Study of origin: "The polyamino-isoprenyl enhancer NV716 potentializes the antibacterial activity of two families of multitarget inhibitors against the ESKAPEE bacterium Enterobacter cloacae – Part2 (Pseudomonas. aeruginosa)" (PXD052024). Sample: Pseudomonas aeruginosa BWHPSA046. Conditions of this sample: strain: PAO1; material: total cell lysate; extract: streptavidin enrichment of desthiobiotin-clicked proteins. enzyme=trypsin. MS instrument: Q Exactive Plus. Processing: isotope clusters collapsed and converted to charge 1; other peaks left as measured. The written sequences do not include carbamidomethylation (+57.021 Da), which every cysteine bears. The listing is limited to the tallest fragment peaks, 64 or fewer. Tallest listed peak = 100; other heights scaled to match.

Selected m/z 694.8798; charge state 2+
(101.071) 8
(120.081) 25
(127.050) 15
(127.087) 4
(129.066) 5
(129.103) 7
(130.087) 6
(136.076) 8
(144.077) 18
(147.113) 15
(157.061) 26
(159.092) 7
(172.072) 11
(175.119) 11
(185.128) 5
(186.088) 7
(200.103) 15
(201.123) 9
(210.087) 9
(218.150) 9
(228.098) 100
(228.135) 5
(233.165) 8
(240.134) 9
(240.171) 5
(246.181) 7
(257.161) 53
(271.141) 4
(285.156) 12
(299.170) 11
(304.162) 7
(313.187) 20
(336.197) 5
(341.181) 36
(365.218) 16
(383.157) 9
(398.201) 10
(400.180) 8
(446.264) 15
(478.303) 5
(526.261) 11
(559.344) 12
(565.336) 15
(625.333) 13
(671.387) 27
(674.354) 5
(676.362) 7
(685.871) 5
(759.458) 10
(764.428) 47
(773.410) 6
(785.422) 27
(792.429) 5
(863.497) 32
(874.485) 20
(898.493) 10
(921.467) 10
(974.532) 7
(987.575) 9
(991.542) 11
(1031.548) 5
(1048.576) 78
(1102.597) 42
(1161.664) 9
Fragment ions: imm. Q (101.07), imm. F (120.08), a(1) (129.07), y(1)-H2O (129.10), y(1)-NH3 (130.09), y(1) (147.11), b(1) (157.06), int(AI) (185.13), int(GQ) (186.09), a(2) (200.10), y(2)-NH3 (201.12), b(2)-H2O (210.09), y(2) (218.15), b(2) (228.10), int(QV) (228.14), int(GQV) (285.16), int(IGQ) (299.17), a(3) (313.19), b(3) (341.18), y(3) (365.22), b(4) (398.20), y(4) (478.30), b(5) (526.26), y(5) (565.34), b(6) (625.33), y(6)-NH3 (676.36), parent-H2O^2 (685.87), y(7) (764.43), y(8) (863.50), y(9)-NH3 (974.53), y(10)-NH3 (1031.55), y(10) (1048.58), y(11) (1161.66)
Candidates:
#1 (fo)-QAIGQVAQSLFAK: strong, 90%
Elemental formula: C62H101N17O19
Calculated monoisotopic mass: 1387.7460 Da
Intensity explained: 60%
Backbone bonds with an ion: 11 of 12
Protein match: Arginine deiminase (arcA, P13981)
Protein positions: 247-259
Precursor neutral mass: 1387.745 Da